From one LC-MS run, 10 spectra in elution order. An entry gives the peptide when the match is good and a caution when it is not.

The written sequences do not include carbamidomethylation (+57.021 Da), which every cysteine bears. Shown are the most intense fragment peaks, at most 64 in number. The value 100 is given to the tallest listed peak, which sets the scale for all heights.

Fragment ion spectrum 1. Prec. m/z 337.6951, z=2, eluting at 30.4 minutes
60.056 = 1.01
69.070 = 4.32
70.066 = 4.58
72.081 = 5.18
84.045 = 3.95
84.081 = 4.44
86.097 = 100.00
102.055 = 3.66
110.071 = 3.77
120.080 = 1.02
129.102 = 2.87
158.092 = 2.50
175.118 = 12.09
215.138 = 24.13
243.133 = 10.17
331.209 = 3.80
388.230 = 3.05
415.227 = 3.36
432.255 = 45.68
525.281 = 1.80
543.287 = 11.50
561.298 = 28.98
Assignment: ITGANAK (prob. 75%)
Assigned peaks:
K-NH3 immonium: 84.081
L/I immonium: 86.097
y1-H2O: 129.102
b2: 215.138
y6-H2O: 543.287
y6: 561.298

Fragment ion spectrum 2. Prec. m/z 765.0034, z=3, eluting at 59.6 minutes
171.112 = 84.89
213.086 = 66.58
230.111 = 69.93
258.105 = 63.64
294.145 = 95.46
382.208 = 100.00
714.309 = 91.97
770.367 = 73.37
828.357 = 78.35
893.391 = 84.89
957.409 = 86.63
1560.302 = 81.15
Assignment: LGTQPDSASSTYQENYEQM(+15.99)K (prob. 90%)
Calculated monoisotopic mass: 2291.9852 Da; Error: +1.4 ppm; Backbone bonds with an ion: 6 of 19; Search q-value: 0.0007; Order taken from the database: L1-G2, T3-A8, S9-Q13, Y16-Q18, M19-K20
Assigned peaks:
b2: 171.112
int PD: 213.086
int TQ: 230.111
y2: 294.145
b4-H2O: 382.208
y5: 714.309
b8: 770.367
y6: 828.357
y7: 957.409

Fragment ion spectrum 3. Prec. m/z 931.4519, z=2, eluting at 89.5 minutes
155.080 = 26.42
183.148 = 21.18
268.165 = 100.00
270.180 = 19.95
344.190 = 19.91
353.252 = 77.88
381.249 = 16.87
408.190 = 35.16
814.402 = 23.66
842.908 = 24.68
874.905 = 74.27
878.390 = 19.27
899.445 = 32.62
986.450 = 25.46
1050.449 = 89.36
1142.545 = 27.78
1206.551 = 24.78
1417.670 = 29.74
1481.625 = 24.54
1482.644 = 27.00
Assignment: IPGISSTGVGDGGNELGM(+15.99)GK (prob. 90%)
Calculated monoisotopic mass: 1860.8887 Da; Error: +0.3 ppm; Backbone bonds with an ion: 5 of 19; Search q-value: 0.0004; Order taken from the database: P2-G3, S5-V9, G10-L16, G17-K20
Assigned peaks:
int PG: 155.080
a2: 183.148
b3: 268.165
y4-CH4SO: 344.190
a4: 353.252
b4: 381.249
y4: 408.190
y9-CH4SO: 814.402
y19-CH4SO^2+: 842.908
y19^2+: 874.905
prec-CH4SO^2+: 899.445
y11-CH4SO: 986.450
y11: 1050.449
y13-CH4SO: 1142.545

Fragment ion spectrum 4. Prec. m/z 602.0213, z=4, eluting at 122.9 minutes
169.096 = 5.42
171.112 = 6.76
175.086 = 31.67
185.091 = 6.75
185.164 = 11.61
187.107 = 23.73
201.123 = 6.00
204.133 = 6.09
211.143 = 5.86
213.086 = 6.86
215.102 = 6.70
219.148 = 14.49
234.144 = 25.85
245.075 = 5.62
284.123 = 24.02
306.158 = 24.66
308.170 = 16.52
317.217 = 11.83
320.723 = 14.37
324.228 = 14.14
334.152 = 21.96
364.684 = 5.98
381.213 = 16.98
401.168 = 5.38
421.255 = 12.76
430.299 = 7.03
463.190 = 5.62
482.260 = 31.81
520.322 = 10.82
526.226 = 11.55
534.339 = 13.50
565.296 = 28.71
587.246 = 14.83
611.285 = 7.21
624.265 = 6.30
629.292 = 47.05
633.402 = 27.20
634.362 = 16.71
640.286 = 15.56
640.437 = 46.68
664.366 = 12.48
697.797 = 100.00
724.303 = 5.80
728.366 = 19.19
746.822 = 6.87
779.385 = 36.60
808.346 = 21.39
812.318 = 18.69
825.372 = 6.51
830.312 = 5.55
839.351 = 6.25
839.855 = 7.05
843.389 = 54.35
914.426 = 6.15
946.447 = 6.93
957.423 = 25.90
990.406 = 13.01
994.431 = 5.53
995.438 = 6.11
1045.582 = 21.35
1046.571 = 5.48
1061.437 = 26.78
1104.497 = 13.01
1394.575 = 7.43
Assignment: FWAHEHWGLDDPADVM(+15.99)TFSK (prob. 99%)
Calculated monoisotopic mass: 2404.0583 Da; Error: -0.9 ppm; Backbone bonds with an ion: 13 of 19; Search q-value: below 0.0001; Order taken from the database: F1-W2, A3-H6, L9-D10, S19-K20
Assigned peaks:
int PA: 169.096
int DP-CO: 185.091
int DV-CO: 187.107
int DP: 213.086
int DV: 215.102
y2: 234.144
int DPA: 284.123
a2: 306.158
b2: 334.152
y6^2+: 364.684
y3: 381.213
int GLDD: 401.168
y4: 482.260
b8^2+: 526.226
y5-CH4SO: 565.296
y5-H2O: 611.285
y5: 629.292
b10^2+: 640.286
y6-CH4SO: 664.366
b11^2+: 697.797
y6: 728.366
y7-CH4SO: 779.385
b6: 808.346
y7-H2O: 825.372
b14^2+: 839.351
b14^2+ iso1: 839.855
y7: 843.389
y8: 914.426
b7: 994.431
b7 iso1: 995.438
b11: 1394.575
Looks chimeric with: LGHILVVDEADKAPTNVTCILK/4 at m/z 602.33, with b2 171.112, b3 308.170, b4 421.255, b5 534.339, b6 633.402

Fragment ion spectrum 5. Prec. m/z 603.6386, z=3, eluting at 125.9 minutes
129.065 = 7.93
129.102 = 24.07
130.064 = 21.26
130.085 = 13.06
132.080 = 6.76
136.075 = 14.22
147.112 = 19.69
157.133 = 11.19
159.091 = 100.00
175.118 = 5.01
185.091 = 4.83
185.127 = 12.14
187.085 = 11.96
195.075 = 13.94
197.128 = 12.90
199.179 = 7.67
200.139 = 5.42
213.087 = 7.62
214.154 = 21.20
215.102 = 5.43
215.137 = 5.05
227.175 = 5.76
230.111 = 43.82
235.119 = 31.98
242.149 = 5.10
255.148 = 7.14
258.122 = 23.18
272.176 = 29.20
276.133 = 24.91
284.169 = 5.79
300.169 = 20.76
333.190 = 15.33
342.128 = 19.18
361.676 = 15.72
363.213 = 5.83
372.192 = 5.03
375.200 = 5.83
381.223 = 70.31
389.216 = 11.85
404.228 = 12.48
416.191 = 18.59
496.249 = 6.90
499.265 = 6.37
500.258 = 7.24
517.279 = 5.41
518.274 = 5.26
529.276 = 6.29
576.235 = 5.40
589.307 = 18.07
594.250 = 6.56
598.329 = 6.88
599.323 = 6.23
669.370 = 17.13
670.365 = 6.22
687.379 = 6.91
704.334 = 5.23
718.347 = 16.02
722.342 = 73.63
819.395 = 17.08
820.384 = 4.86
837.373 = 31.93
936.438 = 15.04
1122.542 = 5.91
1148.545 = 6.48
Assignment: QIFQVAWVDPEDPHK (prob. 99%)
Calculated monoisotopic mass: 1807.8893 Da; Error: +2.6 ppm; Backbone bonds with an ion: 11 of 14; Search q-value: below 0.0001; Order taken from the database: Q1-I2, V5-A6, P10-E11
Assigned peaks:
y1-H2O: 129.102
y1-NH3: 130.085
y1: 147.112
W immonium: 159.091
int DP-CO: 185.091
int DP: 213.087
a2: 214.154
int VD: 215.102
int PH: 235.119
b2: 242.149
int AW: 258.122
int FQ: 276.133
y2: 284.169
int DPE: 342.128
y6^2+: 361.676
y3-H2O: 363.213
b3-NH3: 372.192
int FQV: 375.200
y3: 381.223
b3: 389.216
y4: 496.249
b4-H2O: 499.265
b4: 517.279
int PEDPH: 576.235
b5-H2O: 598.329
b6-H2O: 669.370
b6: 687.379
y6-H2O: 704.334
y6: 722.342
y7: 837.373
y8: 936.438

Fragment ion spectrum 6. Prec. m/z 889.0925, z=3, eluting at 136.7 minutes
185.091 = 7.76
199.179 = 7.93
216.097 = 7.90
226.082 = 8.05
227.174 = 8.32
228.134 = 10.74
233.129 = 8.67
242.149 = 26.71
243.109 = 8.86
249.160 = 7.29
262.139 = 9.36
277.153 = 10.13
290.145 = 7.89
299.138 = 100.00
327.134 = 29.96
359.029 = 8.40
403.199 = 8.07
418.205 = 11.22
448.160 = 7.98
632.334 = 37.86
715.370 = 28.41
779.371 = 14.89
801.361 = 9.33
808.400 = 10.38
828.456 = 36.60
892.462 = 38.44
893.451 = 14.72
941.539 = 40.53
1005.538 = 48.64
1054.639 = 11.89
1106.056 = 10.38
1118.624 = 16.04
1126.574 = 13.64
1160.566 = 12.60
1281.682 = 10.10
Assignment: YYENQQSDLDKYIILM(+15.99)TLQDR (prob. 90%)
Calculated monoisotopic mass: 2664.2741 Da; Error: -6.9 ppm; Backbone bonds with an ion: 9 of 20; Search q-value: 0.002; Order taken from the database: E3-K11, T17-L18, D20-R21
Assigned peaks:
int II-CO: 199.179
int QS: 216.097
int II: 227.174
int LQ: 242.149
int NQ: 243.109
int YI-CO: 249.160
int YI: 277.153
y2: 290.145
a2: 299.138
b2: 327.134
y3: 418.205
y5: 632.334
y6-CH4SO: 715.370
y6: 779.371
y7-CH4SO: 828.456
y7: 892.462
y8-CH4SO: 941.539
y8: 1005.538
y9: 1118.624
y10: 1281.682

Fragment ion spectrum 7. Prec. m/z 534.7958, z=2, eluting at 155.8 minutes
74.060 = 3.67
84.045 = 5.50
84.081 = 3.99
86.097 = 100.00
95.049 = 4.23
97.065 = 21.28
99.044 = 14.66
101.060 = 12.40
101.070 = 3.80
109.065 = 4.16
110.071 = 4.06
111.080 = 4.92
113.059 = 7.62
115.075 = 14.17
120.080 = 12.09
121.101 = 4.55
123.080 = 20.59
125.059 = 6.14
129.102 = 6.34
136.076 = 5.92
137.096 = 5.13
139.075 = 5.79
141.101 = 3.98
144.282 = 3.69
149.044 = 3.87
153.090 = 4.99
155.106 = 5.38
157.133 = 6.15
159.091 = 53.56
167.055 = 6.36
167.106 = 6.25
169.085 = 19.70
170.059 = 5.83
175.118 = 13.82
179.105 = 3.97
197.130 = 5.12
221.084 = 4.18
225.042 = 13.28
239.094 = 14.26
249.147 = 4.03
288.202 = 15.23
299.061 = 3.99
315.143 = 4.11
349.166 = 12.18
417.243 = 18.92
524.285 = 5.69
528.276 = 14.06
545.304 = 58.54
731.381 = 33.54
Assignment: (-17.03)-QLLWQELR (prob. 99%)
Calculated monoisotopic mass: 1067.5764 Da; Error: +0.6 ppm; Backbone bonds with an ion: 5 of 7; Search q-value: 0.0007; Order taken from the database: Q1-L3
Assigned peaks:
a1: 84.045
L/I immonium: 86.097
Q immonium: 101.070
W immonium: 159.091
y1: 175.118
a2: 197.130
y2: 288.202
int WQ: 315.143
y3: 417.243
b4: 524.285
y4-NH3: 528.276
y4: 545.304
y5: 731.381

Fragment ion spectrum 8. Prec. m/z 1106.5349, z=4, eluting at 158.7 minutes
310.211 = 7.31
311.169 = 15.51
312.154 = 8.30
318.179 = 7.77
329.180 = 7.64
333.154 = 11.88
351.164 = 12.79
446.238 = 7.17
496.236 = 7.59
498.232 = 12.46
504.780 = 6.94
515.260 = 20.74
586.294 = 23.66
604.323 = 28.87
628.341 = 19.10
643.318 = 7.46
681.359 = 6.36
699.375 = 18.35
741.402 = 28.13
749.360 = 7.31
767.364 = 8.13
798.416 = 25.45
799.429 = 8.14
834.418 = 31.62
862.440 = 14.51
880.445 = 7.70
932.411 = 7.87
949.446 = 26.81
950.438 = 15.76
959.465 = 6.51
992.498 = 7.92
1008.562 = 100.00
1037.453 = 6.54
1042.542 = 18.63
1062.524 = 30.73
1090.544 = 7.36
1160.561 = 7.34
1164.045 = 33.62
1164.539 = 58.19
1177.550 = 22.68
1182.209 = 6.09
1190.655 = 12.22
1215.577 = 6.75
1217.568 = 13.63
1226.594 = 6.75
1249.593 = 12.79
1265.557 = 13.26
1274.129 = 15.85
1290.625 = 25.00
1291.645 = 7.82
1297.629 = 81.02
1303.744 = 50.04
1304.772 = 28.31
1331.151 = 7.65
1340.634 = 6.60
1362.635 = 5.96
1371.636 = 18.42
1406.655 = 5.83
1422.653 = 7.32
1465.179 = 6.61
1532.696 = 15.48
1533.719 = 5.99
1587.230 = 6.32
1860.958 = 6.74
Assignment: ASIGAGFIYPLVGTM(+15.99)STM(+15.99)PGLPTRPCFYDIDLDTETEQVK (prob. 90%)
Calculated monoisotopic mass: 4422.1110 Da; Error: -0.1 ppm; Backbone bonds with an ion: 11 of 39; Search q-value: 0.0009; Order taken from the database: A1-G4, A5-Y9, P10-M15, S16-M18, P19-L21, P22-D29, T34-E35, T36-K40
Assigned peaks:
int PLV: 310.211
b4-H2O: 311.169
int GFI: 318.179
b4: 329.180
int GAGF: 333.154
b7-H2O: 586.294
y5: 604.323
b8-H2O: 699.375
y7: 834.418
b9-H2O: 862.440
b9: 880.445
y8-NH3: 932.411
y8: 949.446
y9: 1062.524
y19^2+: 1164.045
y19^2+ iso1: 1164.539
y10: 1177.550
y11: 1290.625
y22^2+: 1297.629
y23-NH3^2+: 1362.635
y25^2+: 1465.179

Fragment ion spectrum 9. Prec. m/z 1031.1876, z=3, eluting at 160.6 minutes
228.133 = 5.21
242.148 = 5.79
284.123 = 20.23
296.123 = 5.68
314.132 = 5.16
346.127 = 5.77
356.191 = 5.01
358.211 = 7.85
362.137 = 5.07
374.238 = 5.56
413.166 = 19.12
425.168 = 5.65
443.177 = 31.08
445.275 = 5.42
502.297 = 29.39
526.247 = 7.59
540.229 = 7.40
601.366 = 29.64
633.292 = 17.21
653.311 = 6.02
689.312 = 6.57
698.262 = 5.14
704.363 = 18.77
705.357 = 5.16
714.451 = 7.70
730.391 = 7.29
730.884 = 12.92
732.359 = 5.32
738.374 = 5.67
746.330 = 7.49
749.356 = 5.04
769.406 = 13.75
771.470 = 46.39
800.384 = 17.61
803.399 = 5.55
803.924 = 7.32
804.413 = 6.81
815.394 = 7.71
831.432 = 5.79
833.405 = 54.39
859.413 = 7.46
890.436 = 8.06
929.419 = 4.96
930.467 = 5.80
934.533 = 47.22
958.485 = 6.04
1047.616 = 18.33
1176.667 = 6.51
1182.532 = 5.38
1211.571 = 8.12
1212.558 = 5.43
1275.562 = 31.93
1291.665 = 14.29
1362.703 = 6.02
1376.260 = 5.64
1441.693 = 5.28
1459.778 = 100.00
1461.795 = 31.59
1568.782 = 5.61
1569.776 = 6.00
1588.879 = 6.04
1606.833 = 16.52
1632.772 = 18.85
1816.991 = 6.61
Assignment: KM(+15.99)DVTIEPSEEPLFPADELYGIVGANLK (prob. 99%)
Calculated monoisotopic mass: 3090.5471 Da; Error: -2.0 ppm; Backbone bonds with an ion: 15 of 27; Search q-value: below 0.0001; Order taken from the database: K1-I6, S9-E11, P12-L13, P15-D17, N26-K28
Assigned peaks:
int NL: 228.133
int PAD: 284.123
int EPS-H2O: 296.123
int EPS: 314.132
int GANL: 356.191
int PLF: 358.211
int M(+15.99)DV: 362.137
y3: 374.238
int PADE: 413.166
int EPSE: 443.177
y4: 445.275
y5: 502.297
int PADEL: 526.247
int PSEEP: 540.229
y6: 601.366
int PSEEPL: 653.311
int PADELY: 689.312
b6: 704.363
y7: 714.451
y14^2+: 730.391
b7-CH4SO: 769.406
y8: 771.470
y15^2+: 803.924
b7-H2O: 815.394
b7: 833.405
b8: 930.467
y9: 934.533
y10: 1047.616
y11: 1176.667
b11-CH4SO: 1211.571
b11: 1275.562
y14: 1459.778
b14-CH4SO: 1568.782
b14-CH4SO iso1: 1569.776
y15: 1606.833
b14: 1632.772
y17: 1816.991

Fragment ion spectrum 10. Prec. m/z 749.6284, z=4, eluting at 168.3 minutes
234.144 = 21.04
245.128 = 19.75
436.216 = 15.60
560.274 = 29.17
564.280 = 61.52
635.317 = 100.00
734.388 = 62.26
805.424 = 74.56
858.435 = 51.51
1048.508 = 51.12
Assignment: VSMELGGLAPFIVFDSANVDQAVAGAMASK (prob. 90%)
Calculated monoisotopic mass: 2994.4831 Da; Error: +0.5 ppm; Backbone bonds with an ion: 8 of 29; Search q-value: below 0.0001; Order taken from the database: V1-L5, G6-A9, P10-V19, D20-Q21, G25-A28, S29-K30
Assigned peaks:
y2: 234.144
y5-H2O^2+: 245.128
b5: 560.274
y6: 564.280
y7: 635.317
y8: 734.388
y9: 805.424
b9: 858.435
y11: 1048.508

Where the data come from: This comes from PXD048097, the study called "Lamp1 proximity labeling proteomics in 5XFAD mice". The sample is from Mus musculus. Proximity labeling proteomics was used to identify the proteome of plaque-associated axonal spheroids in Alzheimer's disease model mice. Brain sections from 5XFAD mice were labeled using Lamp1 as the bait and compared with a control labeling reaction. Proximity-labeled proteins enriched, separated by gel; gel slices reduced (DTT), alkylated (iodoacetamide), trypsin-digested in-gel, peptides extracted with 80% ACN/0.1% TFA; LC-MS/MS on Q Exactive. Protein cleavage by trypsin. Measured on Q Exactive (HCD).